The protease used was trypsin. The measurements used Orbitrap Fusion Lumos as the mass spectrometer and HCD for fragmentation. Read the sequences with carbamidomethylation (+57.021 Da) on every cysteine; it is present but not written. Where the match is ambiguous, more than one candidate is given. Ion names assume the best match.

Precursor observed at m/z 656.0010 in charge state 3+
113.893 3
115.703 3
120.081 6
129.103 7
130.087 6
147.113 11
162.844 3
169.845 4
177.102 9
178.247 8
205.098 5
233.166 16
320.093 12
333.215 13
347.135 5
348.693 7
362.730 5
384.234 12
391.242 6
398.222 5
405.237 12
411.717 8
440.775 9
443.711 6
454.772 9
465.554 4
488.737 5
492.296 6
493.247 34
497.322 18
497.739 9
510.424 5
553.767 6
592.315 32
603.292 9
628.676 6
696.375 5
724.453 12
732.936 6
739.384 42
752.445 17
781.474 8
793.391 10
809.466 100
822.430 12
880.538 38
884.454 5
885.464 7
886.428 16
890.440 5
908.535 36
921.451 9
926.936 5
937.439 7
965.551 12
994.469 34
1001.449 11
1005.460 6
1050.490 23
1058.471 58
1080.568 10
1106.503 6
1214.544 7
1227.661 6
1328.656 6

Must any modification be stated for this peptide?
Yes (oxidation on M12).

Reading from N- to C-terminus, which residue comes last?
K, lysine.

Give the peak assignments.
147.113 = y1 +K, 333.215 = y3 +SV, 493.247 = y4 +C, 592.315 = y5 +V, 739.384 = y6 +F, 886.428 = y7 +M[+15.9949], 443.711 = y7^2, 1001.449 = y8 +D, 1058.471 = y9 +G, 384.234 = b3 +LNR, 497.322 = b4 +L, 752.445 = b7 +PSA, 809.466 = b8 +G, 405.237 = b8^2, 908.535 = b9 +V, 454.772 = b9^2, 965.551 = b10 +G, 129.103 = y1-H2O, 130.087 = y1-NH3, 411.717 = y7-CH4SO^2, 994.469 = y9-CH4SO, 724.453 = a7, 781.474 = a8, 880.538 = a9, 320.093 = int(GDM[+15.9949]), 120.081 = imm F

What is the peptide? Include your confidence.
* LNRLPSAGVGDM[+15.9949]FVCSVK (firm)

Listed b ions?
b3, b4, b7, b8, b9 and b10.

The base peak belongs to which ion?
The ion at m/z 809.466 is b8, corresponding to the first 8 residues (LNRLPSAG), charge 1+.